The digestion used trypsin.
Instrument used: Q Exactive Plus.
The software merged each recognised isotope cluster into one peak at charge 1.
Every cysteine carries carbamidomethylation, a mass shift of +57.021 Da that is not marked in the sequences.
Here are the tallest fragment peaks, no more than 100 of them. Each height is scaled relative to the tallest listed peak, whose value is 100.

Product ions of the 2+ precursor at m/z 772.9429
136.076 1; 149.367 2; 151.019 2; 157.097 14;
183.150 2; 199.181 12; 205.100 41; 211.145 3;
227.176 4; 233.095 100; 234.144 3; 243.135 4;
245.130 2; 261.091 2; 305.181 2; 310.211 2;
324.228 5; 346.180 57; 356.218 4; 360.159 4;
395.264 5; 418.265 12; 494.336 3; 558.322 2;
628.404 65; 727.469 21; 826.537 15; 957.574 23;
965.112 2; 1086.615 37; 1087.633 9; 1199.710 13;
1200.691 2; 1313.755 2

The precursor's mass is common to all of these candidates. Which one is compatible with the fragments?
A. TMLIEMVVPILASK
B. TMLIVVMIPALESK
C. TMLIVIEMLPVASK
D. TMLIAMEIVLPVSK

A. b and y ion matches: 11 for A, 6 for B, 7 for C and 5 for D.

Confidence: 99%
Annotated peaks:
234.144: y2
305.181: y3
418.265: y4
628.404: y6
727.469: y7
826.537: y8
957.574: y9
1086.615: y10
1199.710: y11
233.095: b2
346.180: b3
205.100: a2
183.150: internal-PI-CO
199.181: internal-LI-CO
211.145: internal-PI
227.176: internal-LI
243.135: internal-IE
245.130: internal-ML
261.091: internal-EM
310.211: internal-VPI
324.228: internal-PIL
356.218: internal-LIE
360.159: internal-EMV
395.264: internal-PILA